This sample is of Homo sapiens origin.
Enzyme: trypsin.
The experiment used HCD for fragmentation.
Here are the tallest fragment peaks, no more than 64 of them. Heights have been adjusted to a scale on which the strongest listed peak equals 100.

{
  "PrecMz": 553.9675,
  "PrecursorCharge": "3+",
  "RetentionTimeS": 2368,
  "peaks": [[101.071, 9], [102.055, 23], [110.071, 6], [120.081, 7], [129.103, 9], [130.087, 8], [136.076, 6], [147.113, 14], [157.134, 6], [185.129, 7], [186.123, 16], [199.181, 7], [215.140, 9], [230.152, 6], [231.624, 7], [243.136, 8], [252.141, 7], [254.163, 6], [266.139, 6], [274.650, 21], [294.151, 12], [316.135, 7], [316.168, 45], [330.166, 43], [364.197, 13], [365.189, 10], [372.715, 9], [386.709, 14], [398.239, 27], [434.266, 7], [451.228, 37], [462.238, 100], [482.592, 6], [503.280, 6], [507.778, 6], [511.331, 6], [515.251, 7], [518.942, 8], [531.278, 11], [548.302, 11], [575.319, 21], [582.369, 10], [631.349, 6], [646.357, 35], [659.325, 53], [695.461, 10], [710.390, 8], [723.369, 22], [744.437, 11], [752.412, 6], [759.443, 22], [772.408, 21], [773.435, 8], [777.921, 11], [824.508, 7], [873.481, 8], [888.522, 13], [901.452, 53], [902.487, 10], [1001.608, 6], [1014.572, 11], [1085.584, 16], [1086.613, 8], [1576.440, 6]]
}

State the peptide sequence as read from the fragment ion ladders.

The neutral mass calculated from the precursor m/z 553.9675 and charge 3+ is 1658.881 Da.

From a start of water plus a proton (19.018), the y ions read from the C-terminal end:
y1 147.113: +128.095 = K
y2 294.151: +147.038 = M(+15.99)
y3 365.189: +71.038 = A
y4 462.238: +97.049 = P
y5 575.319: +113.081 = L/I
y6 646.357: +71.038 = A
y7 759.443: +113.086 = L/I
From the last y ion to the intact peptide (MH+): 900.44 = a stretch of undetermined residues

b series | from N-terminus | start H+ (1.007):
b2 254.163: +253.156 = a gap that could be P + R
b4 531.278: +277.115 = a gap that could be N + Y
b5 659.325: +128.047 = Q
b6 772.408: +113.083 = L/I
b7 901.452: +129.044 = E
b9 1085.584: +184.132 = a gap that could be A + L/I

These steps get as far as [253.156][277.115]QLELALPAM(ox)K, leaving the gaps open. Any L could be I.

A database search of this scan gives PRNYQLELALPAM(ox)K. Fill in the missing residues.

253.156: PR, 253.154 by calculation
277.115: NY, 277.106 by calculation
The peptide's calculated mass is 1658.881 Da.

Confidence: 99%
Peak assignments: 147.113 is y1, 294.151 is y2, 365.189 is y3, 462.238 is y4, 231.624 is y4^2, 575.319 is y5, 646.357 is y6, 759.443 is y7, 254.163 is b2, 531.278 is b4, 266.139 is b4^2, 659.325 is b5, 330.166 is b5^2, 772.408 is b6, 386.709 is b6^2, 901.452 is b7, 451.228 is b7^2, 507.778 is b8^2, 1085.584 is b9, 129.103 is y1-18, 130.087 is y1-17, 230.152 is y2-64, 398.239 is y4-64, 548.302 is prec-17^3, 157.134 is internal-LA-28, 185.129 is internal-LA, 215.140 is internal-LE-28, 243.136 is internal-LE, 316.135 is internal-PAM(ox), 101.071 is immonium Q, 102.055 is immonium E, 136.076 is immonium Y